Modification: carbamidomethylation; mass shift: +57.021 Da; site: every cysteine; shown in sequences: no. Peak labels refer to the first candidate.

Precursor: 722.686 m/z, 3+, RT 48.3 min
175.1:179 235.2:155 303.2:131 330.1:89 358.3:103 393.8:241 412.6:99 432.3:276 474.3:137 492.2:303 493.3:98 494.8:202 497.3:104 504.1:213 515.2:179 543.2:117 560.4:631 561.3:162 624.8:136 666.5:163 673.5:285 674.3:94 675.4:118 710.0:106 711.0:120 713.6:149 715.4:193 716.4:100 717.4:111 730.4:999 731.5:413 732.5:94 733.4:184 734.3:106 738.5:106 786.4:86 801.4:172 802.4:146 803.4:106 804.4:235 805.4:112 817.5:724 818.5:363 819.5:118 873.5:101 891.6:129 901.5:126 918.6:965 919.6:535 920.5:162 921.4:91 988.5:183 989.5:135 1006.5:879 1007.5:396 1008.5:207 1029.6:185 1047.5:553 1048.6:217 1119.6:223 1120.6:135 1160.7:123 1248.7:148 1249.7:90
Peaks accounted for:
- b3, 330.1
- b7-H2O, 786.4
- b7, 804.4
- b7 isotope, 805.4
- b16++, 918.6
Likeliest peptide: EAEVEDMASRIQEFEAALK, weak
Measured neutral mass: 2165.036 Da

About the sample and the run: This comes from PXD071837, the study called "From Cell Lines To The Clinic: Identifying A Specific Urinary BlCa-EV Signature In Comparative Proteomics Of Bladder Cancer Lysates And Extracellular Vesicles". The biological material was derived from Homo sapiens. Enzymatic digestion was performed using trypsin. Spectra were recorded on Orbitrap Eclipse using HCD fragmentation. Low-resolution MS/MS; allow 0.5 m/z on fragment masses.